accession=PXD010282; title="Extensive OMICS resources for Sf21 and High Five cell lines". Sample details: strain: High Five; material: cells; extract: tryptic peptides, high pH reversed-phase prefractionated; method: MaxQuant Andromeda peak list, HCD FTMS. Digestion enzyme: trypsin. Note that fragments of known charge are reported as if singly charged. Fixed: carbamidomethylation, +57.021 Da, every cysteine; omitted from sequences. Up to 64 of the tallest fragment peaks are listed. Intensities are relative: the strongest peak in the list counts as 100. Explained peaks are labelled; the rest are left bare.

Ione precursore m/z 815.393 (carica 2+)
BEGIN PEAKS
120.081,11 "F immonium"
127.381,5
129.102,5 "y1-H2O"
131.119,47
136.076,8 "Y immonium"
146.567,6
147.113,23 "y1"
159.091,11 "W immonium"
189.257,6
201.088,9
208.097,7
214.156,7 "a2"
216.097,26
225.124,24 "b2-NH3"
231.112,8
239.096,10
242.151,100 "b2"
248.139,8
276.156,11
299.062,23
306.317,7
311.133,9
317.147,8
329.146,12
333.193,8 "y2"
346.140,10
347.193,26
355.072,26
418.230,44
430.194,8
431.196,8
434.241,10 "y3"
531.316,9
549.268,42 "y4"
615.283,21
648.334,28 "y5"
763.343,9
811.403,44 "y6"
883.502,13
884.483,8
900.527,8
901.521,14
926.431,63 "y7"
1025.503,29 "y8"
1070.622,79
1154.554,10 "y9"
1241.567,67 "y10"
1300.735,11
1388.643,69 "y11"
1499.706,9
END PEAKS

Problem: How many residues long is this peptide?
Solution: The peptide has 13 residues.

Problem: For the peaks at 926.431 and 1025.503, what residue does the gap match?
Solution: They sit 99.072 apart, and that matches valine (V) (residue mass 99.068).

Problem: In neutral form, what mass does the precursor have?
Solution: A neutral mass of 1628.771 Da follows from (m/z − 1.00728) × 2.

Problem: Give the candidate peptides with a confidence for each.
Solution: IQFSEVDYVDTWK
Certainty: 99%
Close rivals: none found

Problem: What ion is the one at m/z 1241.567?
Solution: The peak at m/z 1241.567 comes from y10, that is, the last 10 residues (SEVDYVDTWK), charge 1+.

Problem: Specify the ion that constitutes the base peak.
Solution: That's b2 at m/z 242.151, in other words the first 2 residues (IQ), charge 1+.

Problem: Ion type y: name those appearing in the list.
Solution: y1, y2, y3, y4, y5, y6, y7, y8, y9, y10 and y11.

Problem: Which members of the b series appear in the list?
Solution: b2.